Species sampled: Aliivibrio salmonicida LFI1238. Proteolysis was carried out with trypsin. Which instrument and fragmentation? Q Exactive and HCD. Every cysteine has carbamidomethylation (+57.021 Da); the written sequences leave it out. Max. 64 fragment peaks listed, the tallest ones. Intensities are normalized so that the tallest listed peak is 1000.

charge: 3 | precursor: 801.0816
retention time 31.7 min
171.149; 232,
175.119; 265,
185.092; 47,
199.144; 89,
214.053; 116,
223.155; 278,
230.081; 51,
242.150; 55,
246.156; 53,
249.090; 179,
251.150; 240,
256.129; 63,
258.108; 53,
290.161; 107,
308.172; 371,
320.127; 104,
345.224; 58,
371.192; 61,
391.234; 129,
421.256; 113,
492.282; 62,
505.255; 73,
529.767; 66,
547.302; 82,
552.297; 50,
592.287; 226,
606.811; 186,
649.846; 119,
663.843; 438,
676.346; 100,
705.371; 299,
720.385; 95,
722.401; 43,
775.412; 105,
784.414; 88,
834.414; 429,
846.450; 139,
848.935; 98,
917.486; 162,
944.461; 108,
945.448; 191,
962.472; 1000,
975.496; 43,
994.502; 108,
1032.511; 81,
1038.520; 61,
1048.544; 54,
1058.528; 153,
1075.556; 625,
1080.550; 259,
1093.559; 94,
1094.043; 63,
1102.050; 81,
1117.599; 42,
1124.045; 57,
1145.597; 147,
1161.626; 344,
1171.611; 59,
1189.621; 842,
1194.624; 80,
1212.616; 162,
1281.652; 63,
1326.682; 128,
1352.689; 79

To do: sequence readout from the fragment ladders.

The 3+ precursor ion, m/z 801.0816, has neutral mass 2400.223 Da.

Starting from water plus a proton (19.018), the y series reads from the C-terminus:
y1 175.119: +156.101 = R
y2 246.156: +71.037 = A
y3 345.224: +99.068 = V
y4 505.255: +160.031 = C(+57.02)
y5 592.287: +87.032 = S
y6 705.371: +113.084 = L/I
y7 834.414: +129.043 = E
y8 962.472: +128.058 = Q
y9 1075.556: +113.084 = L/I
y10 1212.616: +137.060 = H
How far from the last y ion to MH+? 1188.61 = a gap, left open

In the b series, reading runs from the N-terminus and begins at a proton (1.007):
b2 199.144: +198.137 = maybe V + V
b ion 975.496: +776.352 = a gap, left open
b ion 1189.621: +214.125 = possibly L/I + T (order not shown)
b ion 1326.682: +137.061 = H

Combined: [198.137][776.352][214.125]HLQELSCVAR. These steps give only the mass of each gap. L = Leu or Ile.

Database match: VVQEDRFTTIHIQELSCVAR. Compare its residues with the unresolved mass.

The gap of 198.137 is VV, calculated 198.137.
The gap of 776.352 is QEDRFT, calculated 776.345.
The gap of 214.125 is TI, calculated 214.132.
The whole peptide comes to 2400.222 Da, against 2400.223 measured.

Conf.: 99%
Labelled peaks: a2 = 171.149; y1 = 175.119; b2 = 199.144; int(IH-CO) = 223.155; int(IQ) = 242.150; y2 = 246.156; int(IH) = 251.150; int(QE) = 258.108; y3 = 345.224; int(IQE) = 371.192; y4 = 505.255; b9-H2O++ = 529.767; y5 = 592.287; y10++ = 606.811; b11++ = 663.843; y6 = 705.371; b12++ = 720.385; b13-H2O++ = 775.412; b13++ = 784.414; y7 = 834.414; b14++ = 848.935; y8-H2O = 944.461; y8-NH3 = 945.448; y8 = 962.472; b8 = 975.496; b9-H2O = 1058.528; y9 = 1075.556; y18++ = 1102.050; a10 = 1161.626; b10-H2O = 1171.611; b10 = 1189.621; y10 = 1212.616; b11 = 1326.682
Apparently also in the isolation window: TM(ox)ASTVSACLATPFK (2+), giving b2 = 249.090; b3 = 320.127; y3 = 391.234; y4 = 492.282; y9 = 994.502; y11 = 1194.624; y12 = 1281.652; y13 = 1352.689